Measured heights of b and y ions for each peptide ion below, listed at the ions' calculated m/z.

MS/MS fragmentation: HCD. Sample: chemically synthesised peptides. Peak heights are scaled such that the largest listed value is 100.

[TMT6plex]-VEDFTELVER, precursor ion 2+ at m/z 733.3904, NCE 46
175.119 / 91 = y1
304.162 / 11 = y2
329.239 / 28 = b1
403.230 / 8 = y3
458.281 / 20 = b2
516.314 / 20 = y4
573.308 / 100 = b3
645.357 / 4 = y5
720.377 / 32 = b4
746.404 / 4 = y6
821.424 / 25 = b5
893.473 / 18 = y7
950.467 / 28 = b6
1008.500 / 4 = y8
1063.551 / 2 = b7
1137.542 / 3 = y9

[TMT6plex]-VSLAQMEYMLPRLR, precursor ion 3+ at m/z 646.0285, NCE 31
175.119 / 54 = y1
271.182 / 15 = y4++
288.203 / 9 = y2
327.724 / 11 = y5++
329.239 / 21 = b1
393.244 / 7 = y6++
416.271 / 6 = b2
474.776 / 100 = y7++
529.355 / 32 = b3
539.297 / 6 = y8++
541.357 / 53 = y4
600.392 / 48 = b4
604.818 / 10 = y9++
654.441 / 20 = y5
668.847 / 8 = y10++
704.365 / 10 = y11++
728.450 / 91 = b5
760.907 / 6 = y12++
785.481 / 22 = y6
804.423 / 49 = y13++
824.941 / 28 = b12++
859.491 / 21 = b6
881.483 / 33 = b13++
948.545 / 19 = y7
988.534 / 57 = b7
1077.587 / 5 = y8
1151.597 / 7 = b8
1282.637 / 7 = b9

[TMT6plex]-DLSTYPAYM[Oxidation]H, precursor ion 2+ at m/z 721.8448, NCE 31
156.077 / 100 = y1
303.112 / 30 = y2
345.197 / 9 = b1
458.281 / 7 = b2
466.175 / 12 = y3
537.213 / 2 = y4
545.313 / 9 = b3
634.265 / 20 = y5
646.361 / 28 = b4
797.329 / 1 = y6
809.424 / 67 = b5
906.477 / 4 = b6
977.514 / 40 = b7
1140.578 / 21 = b8
1287.613 / 9 = b9

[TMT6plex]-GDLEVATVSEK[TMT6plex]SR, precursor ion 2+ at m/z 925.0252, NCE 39
175.119 / 27 = y1
262.151 / 6 = y2
287.192 / 13 = b1
402.219 / 100 = b2
515.303 / 24 = b3
619.409 / 15 = y3
644.345 / 71 = b4
743.414 / 21 = b5
748.451 / 6 = y4
814.451 / 19 = b6
835.484 / 9 = y5
915.498 / 11 = b7
934.552 / 4 = y6
1014.567 / 6 = b8
1035.600 / 6 = y7
1106.637 / 15 = y8
1205.705 / 14 = y9
1334.748 / 8 = y10
1447.832 / 18 = y11

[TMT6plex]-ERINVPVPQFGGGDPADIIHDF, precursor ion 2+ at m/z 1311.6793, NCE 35
359.213 / 3 = b1
418.172 / 100 = y3
515.314 / 9 = b2
531.256 / 22 = y4
628.398 / 3 = b3
644.340 / 8 = y5
733.919 / 3 = b11++
742.441 / 16 = b4
759.367 / 6 = y6
841.509 / 26 = b5
848.454 / 79 = b14++
927.457 / 41 = y8
932.499 / 6 = b16++
938.562 / 4 = b6
990.013 / 98 = b17++
1037.630 / 59 = b7
1046.555 / 15 = b18++
1103.097 / 9 = b19++
1171.626 / 4 = b20++
1213.548 / 4 = y12
1229.140 / 9 = b21++
1262.742 / 8 = b9
1409.810 / 5 = b10
1580.875 / 3 = b13
1585.728 / 6 = y15
1695.902 / 46 = b14
1979.018 / 6 = b17

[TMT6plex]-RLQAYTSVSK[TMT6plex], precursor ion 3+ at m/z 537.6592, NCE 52
193.639 / 31 = b1++
232.158 / 1 = y2++
250.181 / 9 = b2++
314.211 / 39 = b3++
325.208 / 1 = y4++
349.729 / 17 = b4++
376.276 / 46 = y1
386.271 / 28 = b1
431.261 / 16 = b5++
463.308 / 100 = y2
481.785 / 7 = b6++
499.355 / 53 = b2
525.301 / 3 = b7++
562.376 / 16 = y3
627.414 / 16 = b3
649.408 / 18 = y4
698.451 / 10 = b4
750.456 / 6 = y5
861.514 / 4 = b5
962.562 / 1 = b6
1049.594 / 2 = b7

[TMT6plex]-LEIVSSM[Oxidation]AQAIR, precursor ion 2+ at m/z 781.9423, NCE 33
175.119 / 70 = y1
288.203 / 7 = y2
343.254 / 63 = b1
472.297 / 100 = b2
585.381 / 62 = b3
684.449 / 54 = b4
771.481 / 24 = b5
792.403 / 8 = y7
858.513 / 16 = b6
879.435 / 24 = y8
978.504 / 19 = y9
1005.549 / 7 = b7
1076.586 / 7 = b8
1091.588 / 17 = y10
1220.630 / 19 = y11

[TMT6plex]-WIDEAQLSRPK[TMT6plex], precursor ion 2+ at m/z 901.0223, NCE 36
376.276 / 20 = y1
416.250 / 95 = b1
473.328 / 75 = y2
514.824 / 10 = y7++
529.334 / 30 = b2
579.346 / 30 = y8++
629.430 / 5 = y3
644.361 / 100 = b3
664.862 / 15 = b9++
693.401 / 5 = y10++
716.462 / 15 = y4
773.403 / 30 = b4
829.546 / 10 = y5
844.440 / 20 = b5
957.604 / 15 = y6
972.499 / 20 = b6
1028.641 / 40 = y7
1085.583 / 10 = b7
1157.684 / 95 = y8
1172.615 / 10 = b8
1272.711 / 60 = y9
1328.716 / 10 = b9
1385.795 / 60 = y10

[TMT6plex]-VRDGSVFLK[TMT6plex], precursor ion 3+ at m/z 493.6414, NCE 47
300.687 / 12 = b3++
329.198 / 5 = b4++
329.239 / 16 = b1
372.714 / 14 = b5++
376.276 / 100 = y1
422.248 / 7 = b6++
485.340 / 4 = b2
489.360 / 36 = y2
495.782 / 11 = b7++
600.367 / 4 = b3
636.428 / 18 = y3
744.420 / 8 = b5
843.489 / 6 = b6
990.557 / 6 = b7

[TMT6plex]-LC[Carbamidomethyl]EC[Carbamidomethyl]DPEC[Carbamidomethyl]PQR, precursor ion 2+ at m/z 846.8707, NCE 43
175.119 / 23 = y1
303.178 / 2 = y2
343.254 / 21 = b1
400.230 / 17 = y3
503.285 / 14 = b2
560.261 / 29 = y4
632.328 / 11 = b3
689.304 / 1 = y5
786.356 / 100 = y6
792.358 / 7 = b4
907.385 / 35 = b5
1061.414 / 1 = y8
1133.480 / 4 = b7

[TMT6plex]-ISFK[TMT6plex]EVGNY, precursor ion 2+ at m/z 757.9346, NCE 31
182.081 / 2 = y1
296.124 / 4 = y2
343.254 / 51 = b1
353.146 / 2 = y3
430.286 / 17 = b2
452.214 / 1 = y4
467.810 / 15 = b4++
532.331 / 91 = b5++
577.355 / 9 = b3
581.865 / 78 = b6++
586.811 / 1 = y8++
610.376 / 40 = b7++
667.398 / 100 = b8++
934.613 / 4 = b4
938.514 / 13 = y6
1063.655 / 8 = b5
1085.583 / 12 = y7
1162.724 / 3 = b6
1172.615 / 55 = y8
1219.745 / 2 = b7

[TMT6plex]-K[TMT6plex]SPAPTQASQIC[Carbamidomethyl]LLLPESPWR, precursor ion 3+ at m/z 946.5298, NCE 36
175.119 / 11 = y1
294.218 / 1 = b1++
337.734 / 6 = b2++
361.198 / 1 = y2
386.193 / 3 = y6++
421.779 / 25 = b4++
458.251 / 8 = y3
470.305 / 4 = b5++
520.829 / 14 = b6++
545.283 / 29 = y4
584.858 / 52 = b7++
587.428 / 14 = b1
620.377 / 46 = b8++
663.893 / 39 = b9++
674.326 / 4 = y5
674.460 / 13 = b2
727.922 / 69 = b10++
771.378 / 100 = y6
784.464 / 35 = b11++
835.440 / 1 = y14++
842.550 / 32 = b4
864.479 / 39 = b12++
884.462 / 42 = y7
921.021 / 21 = b13++
977.563 / 12 = b14++
997.547 / 38 = y8
1034.105 / 3 = b15++
1040.651 / 8 = b6
1110.631 / 25 = y9
1168.709 / 10 = b7
1239.746 / 8 = b8
1270.661 / 61 = y10
1326.778 / 7 = b9
1383.745 / 24 = y11
1454.837 / 6 = b10
1511.804 / 8 = y12
1567.921 / 2 = b11
1598.836 / 11 = y13
1669.873 / 8 = y14

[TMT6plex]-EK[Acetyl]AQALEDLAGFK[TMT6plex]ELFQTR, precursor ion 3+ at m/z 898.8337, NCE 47
175.119 / 46 = y1
265.163 / 16 = b2++
276.167 / 12 = y2
300.681 / 16 = b3++
359.213 / 77 = b1
364.711 / 18 = b4++
400.229 / 18 = b5++
404.225 / 14 = y3
529.318 / 100 = b2
551.294 / 16 = y4
575.843 / 2 = y7++
600.355 / 70 = b3
649.377 / 3 = y8++
664.378 / 25 = y5
677.888 / 4 = y9++
713.406 / 4 = y10++
728.414 / 74 = b4
769.948 / 3 = y11++
793.420 / 9 = y6
799.451 / 53 = b5
912.535 / 11 = b6
951.540 / 4 = b13++
1041.578 / 7 = b7
1156.605 / 17 = b8
1269.689 / 4 = b9
1354.768 / 5 = y9
1425.805 / 5 = y10
1538.889 / 5 = y11

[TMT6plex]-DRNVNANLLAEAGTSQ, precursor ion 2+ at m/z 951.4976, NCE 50
147.076 / 100 = y1
234.108 / 63 = y2
345.197 / 63 = b1
501.298 / 26 = b2
563.812 / 28 = b8++
615.341 / 9 = b3
620.354 / 7 = b9++
714.410 / 7 = b4
784.423 / 4 = b13++
828.453 / 17 = b5
899.490 / 13 = b6
1013.533 / 46 = b7
1126.617 / 4 = b8